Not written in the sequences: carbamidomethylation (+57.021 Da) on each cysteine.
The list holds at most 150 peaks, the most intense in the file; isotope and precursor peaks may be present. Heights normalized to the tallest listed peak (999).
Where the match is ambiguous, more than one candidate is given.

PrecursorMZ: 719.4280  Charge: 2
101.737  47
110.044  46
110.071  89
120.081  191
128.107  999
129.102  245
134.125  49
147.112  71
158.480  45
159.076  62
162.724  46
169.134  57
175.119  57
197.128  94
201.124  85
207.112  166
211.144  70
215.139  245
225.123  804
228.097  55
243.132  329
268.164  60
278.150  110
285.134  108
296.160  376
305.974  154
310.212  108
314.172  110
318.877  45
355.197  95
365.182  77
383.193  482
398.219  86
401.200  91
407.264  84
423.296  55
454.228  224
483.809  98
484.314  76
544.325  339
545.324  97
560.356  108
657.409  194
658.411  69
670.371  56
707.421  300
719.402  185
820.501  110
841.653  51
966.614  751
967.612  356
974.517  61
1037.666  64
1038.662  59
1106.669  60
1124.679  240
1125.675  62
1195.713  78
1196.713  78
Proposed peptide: [+42.0106]-LSASAPLVIHFLK (probable, 85%)
Mods: acetylation on the N-terminus
Formula: C69H112N16O17
Calculated mass: 1436.8391 Da
Error: +1.6 ppm
Explained intensity: 82%
Bond coverage: 8 of 12
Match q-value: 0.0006
Precursor neutral mass: 1436.841 Da
Order taken from the database: L1-S2, P6-V8, F11-L12
Assigned peaks:
110.07 → immonium H
120.08 → immonium F
128.11 → a1
129.10 → y1-18
147.11 → y1
159.08 → int SA
211.14 → int PL
215.14 → a2
225.12 → b2-18
243.13 → b2
285.13 → int HF
296.16 → b3-18
310.21 → int PLV
314.17 → b3
383.19 → b4-18
398.22 → int IHF
401.20 → b4
407.26 → y3
423.30 → int PLVI
454.23 → b5-18
483.81 → y8(2+)
484.31 → y8(2+) M+1
544.33 → y4
545.32 → y4 M+1
560.36 → int PLVIH
657.41 → y5
658.41 → y5 M+1
707.42 → int PLVIHF
966.61 → y8
967.61 → y8 M+1
1037.67 → y9
1038.66 → y9 M+1
1106.67 → y10-18
1124.68 → y10
1125.68 → y10 M+1
1195.71 → y11
1196.71 → y11 M+1

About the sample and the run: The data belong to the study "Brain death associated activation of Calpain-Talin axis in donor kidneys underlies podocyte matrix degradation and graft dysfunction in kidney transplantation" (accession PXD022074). Source species: Homo sapiens. Conditions of this sample: run type: fraction series; material: kidney cortex biopsy, pooled; fraction: gel slice 08. Peptides were produced with trypsin as the protease. Acquisition was done on Q Exactive HF.